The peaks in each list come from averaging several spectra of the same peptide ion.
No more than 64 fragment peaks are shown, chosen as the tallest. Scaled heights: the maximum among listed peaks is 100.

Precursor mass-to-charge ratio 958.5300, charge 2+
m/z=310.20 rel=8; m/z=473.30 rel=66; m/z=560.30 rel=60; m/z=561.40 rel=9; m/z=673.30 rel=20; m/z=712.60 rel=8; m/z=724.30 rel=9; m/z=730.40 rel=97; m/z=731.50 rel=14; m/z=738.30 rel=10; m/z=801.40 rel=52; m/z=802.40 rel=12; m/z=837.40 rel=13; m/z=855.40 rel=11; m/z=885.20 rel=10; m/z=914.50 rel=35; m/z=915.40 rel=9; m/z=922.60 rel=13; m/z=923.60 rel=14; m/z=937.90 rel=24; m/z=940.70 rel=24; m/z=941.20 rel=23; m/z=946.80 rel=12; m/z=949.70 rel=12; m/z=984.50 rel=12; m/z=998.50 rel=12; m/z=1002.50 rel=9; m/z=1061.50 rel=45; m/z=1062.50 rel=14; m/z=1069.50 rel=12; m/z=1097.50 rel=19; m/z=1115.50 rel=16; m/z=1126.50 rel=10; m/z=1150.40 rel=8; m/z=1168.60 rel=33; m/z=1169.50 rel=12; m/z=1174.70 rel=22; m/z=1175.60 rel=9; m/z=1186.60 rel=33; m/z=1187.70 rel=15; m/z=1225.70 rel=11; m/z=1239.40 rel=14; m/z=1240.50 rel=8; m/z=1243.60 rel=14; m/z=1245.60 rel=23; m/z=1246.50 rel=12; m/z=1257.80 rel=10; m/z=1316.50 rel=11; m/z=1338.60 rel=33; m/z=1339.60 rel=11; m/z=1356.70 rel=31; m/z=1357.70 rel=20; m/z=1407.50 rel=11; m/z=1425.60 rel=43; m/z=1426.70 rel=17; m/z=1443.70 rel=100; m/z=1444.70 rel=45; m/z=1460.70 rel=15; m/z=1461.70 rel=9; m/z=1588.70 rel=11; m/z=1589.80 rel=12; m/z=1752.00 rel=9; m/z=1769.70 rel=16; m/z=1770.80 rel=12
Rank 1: VSVGLGSAALFLAGLSYYK
Estimated confidence: 99%
Modified residues: none; Molecular formula: C91H142N20O25; Theoretical neutral mass: 1915.0455 Da; From protein: UPF0744 protein C106.03 (SPBC106.03, Q9URV8); Residues: 56-74; Species: Schizosaccharomyces pombe; Residues the ladder does not order: V1-L5, G6-S7
Explained peaks:
b16	1443.70
y6	730.40
y3	473.30
y4	560.30
y7	801.40
b16 iso1	1444.70
y9	1061.50
y8	914.50
b13	1186.60
b13-18	1168.60
b15-18	1338.60
b15	1356.70
y11	1245.60
y10	1174.70
y5	673.30
b15 iso1	1357.70
b12-18	1097.50
b18	1769.70
b12	1115.50
b13 iso1	1187.70
y14	1460.70
b14	1243.60
y9 iso1	1062.50
y6 iso1	731.50
b10-18	837.40
y11 iso1	1246.50
b18 iso1	1770.80
b17-18 iso1	1589.80
parent-18^2	949.70
b11-18	984.50
b13-18 iso1	1169.50
y7 iso1	802.40
b10	855.40
b15-18 iso1	1339.60
b17-18	1588.70
y12	1316.50
b14-18	1225.70
y10 iso1	1175.60
b18-18	1752.00
y4 iso1	561.40
y8 iso1	915.40
y14 iso1	1461.70
b11	1002.50
b9-18	724.30
y2	310.20
y6-18	712.60

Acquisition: This sample is of Schizosaccharomyces pombe origin. Fragmentation = CID. Fragment tolerance: 0.5 m/z.